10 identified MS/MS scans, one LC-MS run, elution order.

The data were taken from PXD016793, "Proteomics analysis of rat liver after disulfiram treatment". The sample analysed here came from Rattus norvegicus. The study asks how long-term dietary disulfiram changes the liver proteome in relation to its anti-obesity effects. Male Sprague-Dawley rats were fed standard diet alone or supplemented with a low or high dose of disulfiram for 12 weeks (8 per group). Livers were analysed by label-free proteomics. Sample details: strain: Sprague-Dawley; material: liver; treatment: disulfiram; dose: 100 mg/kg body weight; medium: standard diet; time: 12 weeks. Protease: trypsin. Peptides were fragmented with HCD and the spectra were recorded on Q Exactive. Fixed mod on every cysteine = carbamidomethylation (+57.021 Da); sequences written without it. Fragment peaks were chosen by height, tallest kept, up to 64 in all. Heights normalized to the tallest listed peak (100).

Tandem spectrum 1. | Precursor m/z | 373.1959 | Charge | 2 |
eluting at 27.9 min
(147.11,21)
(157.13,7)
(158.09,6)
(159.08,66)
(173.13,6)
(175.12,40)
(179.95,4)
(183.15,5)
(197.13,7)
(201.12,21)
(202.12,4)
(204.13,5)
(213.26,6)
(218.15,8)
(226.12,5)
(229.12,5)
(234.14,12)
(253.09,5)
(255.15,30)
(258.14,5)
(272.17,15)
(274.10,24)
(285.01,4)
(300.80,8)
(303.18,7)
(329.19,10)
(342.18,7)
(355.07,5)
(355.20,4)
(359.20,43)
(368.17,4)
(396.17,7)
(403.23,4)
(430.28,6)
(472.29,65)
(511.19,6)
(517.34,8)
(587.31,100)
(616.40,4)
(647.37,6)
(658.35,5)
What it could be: {"SADISPR": "99%"}
Neutral mass: 744.377 Da
Fragment matches:
  587.31 y5+
  159.08 b2+
  472.29 y4+
  359.20 y3+
  175.12 y1+
  255.15 y2-NH3+
  274.10 b3+
  201.12 IS internal
  272.17 y2+
  342.18 y3-NH3+
  158.09 y1-NH3+
  173.13 IS-CO internal
  658.35 y6+
  229.12 DI internal

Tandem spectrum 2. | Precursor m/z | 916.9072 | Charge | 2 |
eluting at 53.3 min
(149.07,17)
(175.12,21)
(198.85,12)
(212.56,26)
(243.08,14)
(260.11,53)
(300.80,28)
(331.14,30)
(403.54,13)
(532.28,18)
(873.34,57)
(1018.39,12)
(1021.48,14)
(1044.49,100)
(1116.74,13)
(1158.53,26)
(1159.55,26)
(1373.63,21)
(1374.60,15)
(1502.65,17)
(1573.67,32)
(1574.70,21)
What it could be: {"MQAESQNPTNAELEDR": "90%"}
Neutral mass: 1831.800 Da
Fragment matches:
  1044.49 y9+
  260.11 b2+
  331.14 b3+
  1158.53 y10+
  1373.63 y12+
  175.12 y1+
  532.28 y4+
  1502.65 y13+
  243.08 b2-NH3+

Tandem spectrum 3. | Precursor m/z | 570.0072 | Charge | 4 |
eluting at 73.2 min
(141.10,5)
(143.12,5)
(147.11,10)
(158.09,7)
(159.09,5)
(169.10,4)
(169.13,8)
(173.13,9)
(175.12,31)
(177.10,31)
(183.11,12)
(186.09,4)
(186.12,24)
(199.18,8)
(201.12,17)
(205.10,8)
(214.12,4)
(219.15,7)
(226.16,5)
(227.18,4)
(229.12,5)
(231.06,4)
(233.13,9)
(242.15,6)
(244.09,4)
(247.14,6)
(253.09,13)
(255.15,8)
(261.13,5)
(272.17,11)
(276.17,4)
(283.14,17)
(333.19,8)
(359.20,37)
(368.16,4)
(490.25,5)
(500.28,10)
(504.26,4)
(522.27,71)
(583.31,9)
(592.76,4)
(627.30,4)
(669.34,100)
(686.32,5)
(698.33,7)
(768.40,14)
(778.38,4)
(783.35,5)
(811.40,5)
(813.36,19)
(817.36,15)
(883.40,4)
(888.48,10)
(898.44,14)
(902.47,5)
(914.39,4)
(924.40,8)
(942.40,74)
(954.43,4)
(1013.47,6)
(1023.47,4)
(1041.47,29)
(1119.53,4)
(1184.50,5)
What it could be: {"GFDQQM[+15.9949]ASLVTEHMESHGTR": "90%"}
Neutral mass: 2276.000 Da
Fragment matches:
  175.12 y1+
  177.10 a2+
  817.36 y7+
  205.10 b2+
  333.19 y3+
  158.09 y1-NH3+
  686.32 y6+
  1184.50 y10+
  954.43 y8+
  276.17 y2+
  592.76 y10++
Likely co-fragmented peptide: KPEEVDDEVFYSPR, charge 3, m/z 570.61; its peaks: b2+ 226.16, y2+ 272.17, y3+ 359.20, y4+ 522.27, b5+ 583.31, y5+ 669.34, b6+ 698.33, y6+ 768.40, b7+ 813.36, b8+ 942.40, b9+ 1041.47

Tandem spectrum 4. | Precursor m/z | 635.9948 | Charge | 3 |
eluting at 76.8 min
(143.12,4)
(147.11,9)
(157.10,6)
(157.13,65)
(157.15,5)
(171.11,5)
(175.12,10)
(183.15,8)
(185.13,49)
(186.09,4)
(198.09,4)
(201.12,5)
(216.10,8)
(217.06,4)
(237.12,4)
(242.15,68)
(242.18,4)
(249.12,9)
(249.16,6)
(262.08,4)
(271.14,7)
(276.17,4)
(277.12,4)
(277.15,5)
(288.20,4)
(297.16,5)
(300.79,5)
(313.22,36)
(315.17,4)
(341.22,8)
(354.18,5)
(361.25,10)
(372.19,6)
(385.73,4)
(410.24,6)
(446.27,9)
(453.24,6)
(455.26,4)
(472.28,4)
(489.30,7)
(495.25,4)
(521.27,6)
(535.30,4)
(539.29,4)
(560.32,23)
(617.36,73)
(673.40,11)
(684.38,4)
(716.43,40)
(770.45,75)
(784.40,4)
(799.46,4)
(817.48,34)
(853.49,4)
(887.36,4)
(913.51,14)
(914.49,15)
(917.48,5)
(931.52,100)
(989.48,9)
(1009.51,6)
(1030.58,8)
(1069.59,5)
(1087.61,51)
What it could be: {"FKHENYGLM[+15.9949]PLNGTLR": "99%"}
Neutral mass: 1904.963 Da
Fragment matches:
  770.45 y7+
  1087.61 y10+
  560.32 y5+
  673.40 y6+
  175.12 y1+
  446.27 y4+
  989.48 b8+
  1030.58 y9+
  1069.59 y10-H2O+
  917.48 y8+
  288.20 y2+
  385.73 y7++
  853.49 y8-CH4SO+
  535.30 y10-H2O++
  495.25 b8++
  276.17 b2+
Likely co-fragmented peptide: ALGVNTVGAQTLK, charge 2, m/z 636.37; its peaks: y1+ 147.11, b2+ 185.13, b3+ 242.15, b4+ 341.22, y3+ 361.25, b5+ 455.26, y4+ 489.30, y6+ 617.36, y7+ 716.43, y8+ 817.48, y9+ 931.52

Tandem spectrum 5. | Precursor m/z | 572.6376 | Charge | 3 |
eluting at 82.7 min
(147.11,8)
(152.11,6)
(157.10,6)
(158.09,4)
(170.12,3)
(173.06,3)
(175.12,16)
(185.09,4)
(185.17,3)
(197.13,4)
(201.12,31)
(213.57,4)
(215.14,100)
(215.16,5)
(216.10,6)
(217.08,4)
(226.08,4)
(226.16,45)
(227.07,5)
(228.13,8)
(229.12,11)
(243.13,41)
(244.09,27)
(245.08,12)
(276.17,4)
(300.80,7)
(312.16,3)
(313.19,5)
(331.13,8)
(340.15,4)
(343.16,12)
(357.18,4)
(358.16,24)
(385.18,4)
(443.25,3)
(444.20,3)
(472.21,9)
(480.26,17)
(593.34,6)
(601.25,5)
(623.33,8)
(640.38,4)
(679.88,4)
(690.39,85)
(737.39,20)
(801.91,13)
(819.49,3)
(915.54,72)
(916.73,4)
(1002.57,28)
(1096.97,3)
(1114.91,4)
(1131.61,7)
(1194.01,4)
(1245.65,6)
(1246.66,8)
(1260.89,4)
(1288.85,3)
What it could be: {"LEDINESPKPLGFTR": "99%"}
Neutral mass: 1714.891 Da
Fragment matches:
  215.14 a2+
  690.39 y6+
  915.54 y8+
  226.16 PK internal
  243.13 b2+
  201.12 DI-CO internal
  1002.57 y9+
  244.09 NE internal
  358.16 b3+
  737.39 y13++
  480.26 y4+
  175.12 y1+
  801.91 y14++
  245.08 ED internal
  343.16 DIN internal
  229.12 DI internal
  472.21 EDIN internal
  331.13 NES internal
  623.33 y11++
  1246.66 y11+ isotope
  228.13 IN internal
  1131.61 y10+
  1245.65 y11+
  593.34 y5+
  216.10 NE-CO internal
  157.10 SP-CO internal
  227.07 ED-H2O internal
  313.19 SPK internal
  340.15 b3-H2O+
  276.17 y2+
  226.08 NE-H2O internal
  217.08 ES internal
  357.18 INE internal
  158.09 y1-NH3+
  185.09 SP internal
  640.38 PKPLGF internal
  679.88 y12++

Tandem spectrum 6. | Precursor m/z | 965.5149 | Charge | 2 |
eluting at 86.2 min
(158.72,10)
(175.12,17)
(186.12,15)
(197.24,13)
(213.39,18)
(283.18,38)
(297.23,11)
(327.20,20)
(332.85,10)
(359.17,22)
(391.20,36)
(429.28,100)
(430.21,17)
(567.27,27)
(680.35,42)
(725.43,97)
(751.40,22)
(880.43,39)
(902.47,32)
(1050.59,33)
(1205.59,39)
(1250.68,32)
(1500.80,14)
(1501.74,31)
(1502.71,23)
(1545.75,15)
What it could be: {"NPFAHLAEPLDPAQPGKK": "90%"}
Neutral mass: 1929.015 Da
Fragment matches:
  429.28 y4+
  725.43 y7+
  680.35 b6+
  1205.59 b11+
  880.43 b8+
  283.18 PGK internal
  1050.59 y10+
  1250.68 y12+
  1501.74 b14+
  567.27 b5+
  751.40 b7+
  359.17 b3+
  430.21 b4+
  186.12 GK internal
  1500.80 y14+

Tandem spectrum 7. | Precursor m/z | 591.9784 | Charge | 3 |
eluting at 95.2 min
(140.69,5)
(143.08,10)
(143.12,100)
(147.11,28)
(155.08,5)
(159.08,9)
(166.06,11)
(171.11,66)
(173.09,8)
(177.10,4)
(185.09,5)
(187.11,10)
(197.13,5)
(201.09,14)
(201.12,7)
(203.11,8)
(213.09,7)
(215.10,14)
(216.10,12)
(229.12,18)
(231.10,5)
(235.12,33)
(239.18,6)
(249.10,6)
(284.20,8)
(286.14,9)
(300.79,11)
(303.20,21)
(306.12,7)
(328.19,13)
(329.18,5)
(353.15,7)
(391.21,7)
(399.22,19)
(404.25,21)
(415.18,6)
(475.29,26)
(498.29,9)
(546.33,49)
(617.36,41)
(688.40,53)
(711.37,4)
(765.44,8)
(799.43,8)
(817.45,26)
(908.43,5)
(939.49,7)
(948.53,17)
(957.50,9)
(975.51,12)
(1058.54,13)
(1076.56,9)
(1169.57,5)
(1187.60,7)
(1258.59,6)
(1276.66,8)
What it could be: {"AVLDVAETGTEAAAATGVK": "99%"}
Neutral mass: 1772.913 Da
Fragment matches:
  143.12 a2+
  171.11 b2+
  688.40 y8+
  546.33 y6+
  617.36 y7+
  147.11 y1+
  817.45 y9+
  475.29 y5+
  404.25 y4+
  303.20 y3+
  399.22 b4+
  229.12 LD internal
  201.09 AE internal
  215.10 DV internal
  1058.54 y12-H2O+
  328.19 VLD internal
  975.51 y11+
  187.11 DV-CO internal
  143.08 AA internal
  498.29 b5+
  159.08 TG internal
  286.14 DVA internal
  1076.56 y12+
  173.09 AT internal
  284.20 b3+
  799.43 b8+
  213.09 ET-H2O internal
  939.49 b10-H2O+
  201.12 LD-CO internal
  1187.60 y13-H2O+
  415.18 DVAE internal
  231.10 ET internal
  155.08 AT-H2O internal
  329.18 ATGV internal

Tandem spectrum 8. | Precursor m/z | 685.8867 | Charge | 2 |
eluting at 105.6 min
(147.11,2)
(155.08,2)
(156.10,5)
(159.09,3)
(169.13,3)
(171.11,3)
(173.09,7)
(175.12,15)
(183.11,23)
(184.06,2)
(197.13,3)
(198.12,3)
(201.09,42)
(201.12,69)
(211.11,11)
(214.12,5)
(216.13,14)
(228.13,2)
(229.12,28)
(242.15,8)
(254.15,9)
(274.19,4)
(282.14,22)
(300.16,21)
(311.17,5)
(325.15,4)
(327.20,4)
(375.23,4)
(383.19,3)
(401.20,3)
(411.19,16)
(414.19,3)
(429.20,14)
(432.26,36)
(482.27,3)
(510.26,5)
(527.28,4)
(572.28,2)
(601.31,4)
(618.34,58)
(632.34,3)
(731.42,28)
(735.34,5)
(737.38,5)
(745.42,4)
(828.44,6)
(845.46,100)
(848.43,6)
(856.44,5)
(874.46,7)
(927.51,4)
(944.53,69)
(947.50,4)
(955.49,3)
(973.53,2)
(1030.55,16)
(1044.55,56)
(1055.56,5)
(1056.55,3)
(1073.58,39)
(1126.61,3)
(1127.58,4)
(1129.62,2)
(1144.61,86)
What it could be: {"AGLVGVELSEQLR": "90%"}
Neutral mass: 1369.759 Da
Fragment matches:
  1030.55 y9+
  175.12 y1+
  242.15 b3+
  874.46 y7+
  745.42 y6+
  632.34 y5+
  973.53 y8+
  1129.62 y10+
Likely co-fragmented peptide: EVAEVNLWGTVR, charge 2, m/z 686.87; its peaks: b2+ 229.12, y2+ 274.19, b3+ 300.16, y3+ 375.23, b4+ 429.20, y4+ 432.26, y5+ 618.34, y6+ 731.42, y7+ 845.46, y8+ 944.53, y9+ 1073.58, y10+ 1144.61

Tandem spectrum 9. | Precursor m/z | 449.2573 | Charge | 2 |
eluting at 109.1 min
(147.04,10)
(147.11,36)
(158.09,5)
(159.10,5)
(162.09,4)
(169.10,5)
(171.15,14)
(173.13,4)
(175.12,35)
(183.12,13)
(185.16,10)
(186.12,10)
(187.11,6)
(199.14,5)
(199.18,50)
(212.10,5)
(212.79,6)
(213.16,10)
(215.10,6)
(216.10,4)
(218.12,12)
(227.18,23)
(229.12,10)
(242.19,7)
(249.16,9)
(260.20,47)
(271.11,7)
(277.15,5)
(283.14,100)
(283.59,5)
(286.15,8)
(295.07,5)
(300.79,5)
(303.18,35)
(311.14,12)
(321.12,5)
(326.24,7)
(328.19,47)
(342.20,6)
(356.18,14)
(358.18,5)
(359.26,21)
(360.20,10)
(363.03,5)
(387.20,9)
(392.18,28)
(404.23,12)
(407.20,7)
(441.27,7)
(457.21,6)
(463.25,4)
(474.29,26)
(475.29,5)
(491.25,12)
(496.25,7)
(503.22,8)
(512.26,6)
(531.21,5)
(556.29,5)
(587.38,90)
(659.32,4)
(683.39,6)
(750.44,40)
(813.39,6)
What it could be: {"FYLDVLK": "99%"}
Neutral mass: 896.500 Da
Fragment matches:
  283.14 a2+
  587.38 y5+
  328.19 LDV internal
  260.20 y2+
  750.44 y6+
  147.11 y1+
  392.18 YLD internal
  474.29 y4+
  359.26 y3+
  311.14 b2+
  491.25 YLDV internal
  242.19 y2-H2O+
  441.27 LDVL internal

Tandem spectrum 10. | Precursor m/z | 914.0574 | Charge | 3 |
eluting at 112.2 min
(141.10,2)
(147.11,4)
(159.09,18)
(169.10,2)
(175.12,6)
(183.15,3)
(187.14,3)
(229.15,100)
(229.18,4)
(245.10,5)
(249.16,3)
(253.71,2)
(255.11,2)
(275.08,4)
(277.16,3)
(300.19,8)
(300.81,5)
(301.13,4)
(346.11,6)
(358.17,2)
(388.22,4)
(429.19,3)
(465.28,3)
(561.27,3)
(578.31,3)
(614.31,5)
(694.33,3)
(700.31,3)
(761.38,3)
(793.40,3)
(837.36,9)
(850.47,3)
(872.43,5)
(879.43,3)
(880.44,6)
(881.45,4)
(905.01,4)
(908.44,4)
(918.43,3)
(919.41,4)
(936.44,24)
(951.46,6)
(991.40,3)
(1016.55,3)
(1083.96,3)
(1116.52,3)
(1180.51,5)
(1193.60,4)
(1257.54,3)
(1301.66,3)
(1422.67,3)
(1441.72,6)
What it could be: {"M[+15.9949]SHTLNHVPM[+15.9949]PCDWNQWNCAPL": "90%"}
Neutral mass: 2739.150 Da
Fragment matches:
  229.15 y2+
  936.44 b8+
  159.09 immonium W
  837.36 b7+
  300.19 y3+
  346.11 NCA internal
  245.10 PM[+15.9949] internal
  872.43 b8-CH4SO+
  1180.51 b10+
  301.13 WN internal
  275.08 NC internal
  908.44 a8+
  919.41 b8-NH3+
  429.19 WNQ internal
  1083.96 b17++
  700.31 b6+
  918.43 b8-H2O+
  169.10 AP internal
  141.10 AP-CO internal